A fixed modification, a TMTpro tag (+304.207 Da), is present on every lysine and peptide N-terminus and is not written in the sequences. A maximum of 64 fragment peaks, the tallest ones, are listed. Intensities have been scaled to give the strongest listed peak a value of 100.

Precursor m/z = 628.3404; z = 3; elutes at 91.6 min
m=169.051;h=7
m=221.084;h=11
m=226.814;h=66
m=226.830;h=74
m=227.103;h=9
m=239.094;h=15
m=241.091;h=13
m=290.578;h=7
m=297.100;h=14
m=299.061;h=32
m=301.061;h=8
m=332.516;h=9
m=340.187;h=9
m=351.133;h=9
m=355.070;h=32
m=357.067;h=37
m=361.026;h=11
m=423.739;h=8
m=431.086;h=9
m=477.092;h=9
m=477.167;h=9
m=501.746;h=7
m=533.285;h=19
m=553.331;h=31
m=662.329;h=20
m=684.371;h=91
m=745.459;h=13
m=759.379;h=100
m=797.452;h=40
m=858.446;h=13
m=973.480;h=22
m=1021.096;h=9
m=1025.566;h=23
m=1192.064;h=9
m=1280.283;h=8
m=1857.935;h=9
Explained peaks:
mz,ion
533.285,y4
662.329,y5 +E
759.379,y6 +P
858.446,y7 +V
973.480,y8 +D
553.331,b2 +TF
684.371,b3 +M
797.452,b4 +I
1025.566,b6 +LD
227.103,internal PE
340.187,internal PEL
Match: TFMILDVPELMNR (99%)
Modifications: only the fixed ones; Chemical formula: C78[13C]7H140N18[15N]2O23S2; Calculated monoisotopic mass: 1882.0017 Da; Intensity explained: 46%; Bonds covered: 8 of 12; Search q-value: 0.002; Protein: CheW2 protein (cheW2, Q6MJF0); Protein positions: 473-485; Measured neutral mass: 1881.999 Da

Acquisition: Sample origin: Bdellovibrio bacteriovorus HD100. Sample conditions: strain: HD100 and K-12 MG1655; material: cell pellet; genotype: wild type; medium: Ca/HEPES buffer. For digestion, trypsin was used. MS instrument: Orbitrap Fusion Lumos.